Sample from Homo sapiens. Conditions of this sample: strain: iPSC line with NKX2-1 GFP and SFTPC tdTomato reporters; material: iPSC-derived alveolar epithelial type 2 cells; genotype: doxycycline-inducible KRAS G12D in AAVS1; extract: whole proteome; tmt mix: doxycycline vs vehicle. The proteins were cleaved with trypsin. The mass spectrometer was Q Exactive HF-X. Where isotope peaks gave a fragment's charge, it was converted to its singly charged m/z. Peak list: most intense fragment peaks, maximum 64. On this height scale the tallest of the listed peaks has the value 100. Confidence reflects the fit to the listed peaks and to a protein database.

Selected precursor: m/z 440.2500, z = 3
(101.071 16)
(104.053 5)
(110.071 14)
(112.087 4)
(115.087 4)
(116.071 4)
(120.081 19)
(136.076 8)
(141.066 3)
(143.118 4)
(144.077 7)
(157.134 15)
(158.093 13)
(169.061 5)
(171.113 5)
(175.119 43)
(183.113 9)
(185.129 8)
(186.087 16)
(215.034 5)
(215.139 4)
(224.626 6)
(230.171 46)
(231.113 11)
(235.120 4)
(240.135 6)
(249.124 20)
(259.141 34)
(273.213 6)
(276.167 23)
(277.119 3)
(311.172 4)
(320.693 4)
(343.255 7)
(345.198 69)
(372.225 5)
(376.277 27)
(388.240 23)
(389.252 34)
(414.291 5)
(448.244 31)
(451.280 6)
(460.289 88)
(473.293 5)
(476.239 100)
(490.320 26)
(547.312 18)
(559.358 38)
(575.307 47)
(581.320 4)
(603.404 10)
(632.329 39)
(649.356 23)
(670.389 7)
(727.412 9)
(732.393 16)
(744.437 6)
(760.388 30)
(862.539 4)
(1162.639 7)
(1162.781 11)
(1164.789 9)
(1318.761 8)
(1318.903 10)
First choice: [TMT6plex]-DMVGQVAITR 99%
Mods: a TMT 6/10/11-plex tag on the N-terminus; Precursor error: +0.3 ppm; Bonds covered: 9 of 9; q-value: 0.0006; Protein match: 2-oxoglutarate dehydrogenase complex component E1 (OGDH, Q02218); Position in protein: 920-929
Fragment annotation: 101.071 (imm Q); 104.053 (imm M); 112.087 (imm R-NH3); 143.118 (int VA-CO); 157.134 (int AI-CO); 158.093 (y1-NH3); 171.113 (int VA); 175.119 (y1); 185.129 (int AI); 186.087 (int GQ); 215.139 (int IT); 230.171 (tag ion); 259.141 (y2-NH3); 276.167 (y2); 345.198 (b1); 372.225 (y3-NH3); 389.252 (y3); 448.244 (a2); 460.289 (y4); 476.239 (b2); 547.312 (a3); 559.358 (y5); 575.307 (b3); 632.329 (b4); 670.389 (y6-NH3); 727.412 (y7-NH3); 732.393 (a5); 744.437 (y7); 760.388 (b5)